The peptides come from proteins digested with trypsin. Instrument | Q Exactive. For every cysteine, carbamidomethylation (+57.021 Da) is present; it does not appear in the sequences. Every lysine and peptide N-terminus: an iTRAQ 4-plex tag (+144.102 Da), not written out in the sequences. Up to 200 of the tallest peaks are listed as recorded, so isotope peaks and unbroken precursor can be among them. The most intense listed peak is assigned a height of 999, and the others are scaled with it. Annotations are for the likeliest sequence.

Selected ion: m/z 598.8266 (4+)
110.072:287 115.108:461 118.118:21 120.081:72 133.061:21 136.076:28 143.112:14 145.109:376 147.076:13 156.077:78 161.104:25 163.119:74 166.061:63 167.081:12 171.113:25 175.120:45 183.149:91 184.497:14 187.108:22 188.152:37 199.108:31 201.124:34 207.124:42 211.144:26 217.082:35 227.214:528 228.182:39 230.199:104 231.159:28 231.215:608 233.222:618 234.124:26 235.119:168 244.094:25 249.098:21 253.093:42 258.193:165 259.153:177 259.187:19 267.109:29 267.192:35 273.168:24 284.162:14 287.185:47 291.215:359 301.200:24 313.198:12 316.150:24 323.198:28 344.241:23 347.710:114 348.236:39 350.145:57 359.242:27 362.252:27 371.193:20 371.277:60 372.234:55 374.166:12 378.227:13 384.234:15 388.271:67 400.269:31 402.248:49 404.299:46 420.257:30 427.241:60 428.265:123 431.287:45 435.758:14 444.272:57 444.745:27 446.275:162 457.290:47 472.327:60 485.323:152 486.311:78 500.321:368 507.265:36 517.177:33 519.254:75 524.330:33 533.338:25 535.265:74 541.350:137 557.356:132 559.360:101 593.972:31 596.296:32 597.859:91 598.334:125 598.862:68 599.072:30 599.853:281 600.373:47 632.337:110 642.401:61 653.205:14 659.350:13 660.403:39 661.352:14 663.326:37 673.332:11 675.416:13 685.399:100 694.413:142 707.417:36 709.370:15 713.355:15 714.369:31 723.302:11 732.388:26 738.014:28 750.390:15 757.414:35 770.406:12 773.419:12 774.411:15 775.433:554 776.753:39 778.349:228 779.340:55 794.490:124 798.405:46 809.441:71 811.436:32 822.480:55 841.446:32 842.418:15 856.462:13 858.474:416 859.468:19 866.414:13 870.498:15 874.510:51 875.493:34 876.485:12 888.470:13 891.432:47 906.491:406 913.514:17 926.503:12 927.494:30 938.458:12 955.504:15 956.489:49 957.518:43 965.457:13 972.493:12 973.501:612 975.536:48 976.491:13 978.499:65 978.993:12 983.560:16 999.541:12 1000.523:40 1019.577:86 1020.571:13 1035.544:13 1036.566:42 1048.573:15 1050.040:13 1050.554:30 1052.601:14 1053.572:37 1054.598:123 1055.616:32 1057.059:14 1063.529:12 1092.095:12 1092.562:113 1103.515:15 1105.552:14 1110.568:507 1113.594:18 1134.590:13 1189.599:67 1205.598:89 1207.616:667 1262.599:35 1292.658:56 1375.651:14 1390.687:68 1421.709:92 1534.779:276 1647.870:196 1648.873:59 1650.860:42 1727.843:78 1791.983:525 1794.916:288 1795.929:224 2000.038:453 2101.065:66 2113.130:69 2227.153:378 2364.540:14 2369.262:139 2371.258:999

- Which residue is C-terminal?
  Lysine, K.

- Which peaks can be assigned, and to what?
  291.215 [y1], 388.271 [y2], 485.323 [y3], 858.474 [y6], 973.501 [y7], 1110.568 [y8], 1207.616 [y9], 709.370 [y11^2], 809.441 [y13^2], 258.193 [b1], 359.242 [b2], 446.275 [b3], 559.360 [b4], 660.403 [b5], 775.433 [b6], 874.510 [b7], 975.536 [b8], 841.446 [y6-NH3], 956.489 [y7-NH3], 428.265 [b3-H2O], 541.350 [b4-H2O], 642.401 [b5-H2O], 757.414 [b6-H2O], 1054.598 [b9-H2O], 230.199 [a1], 316.150 [internal TDV], 350.145 [internal PHN[Deamidated]], 723.302 [internal PHN[Deamidated]GCR], 110.072 [Imm-H], 145.109 [intact tag], 115.108 [tag reporter]

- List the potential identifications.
  ITSITDVTPLPHN[Deamidated]GCRPPK
Est. probability: 99%
Alternative assignments: none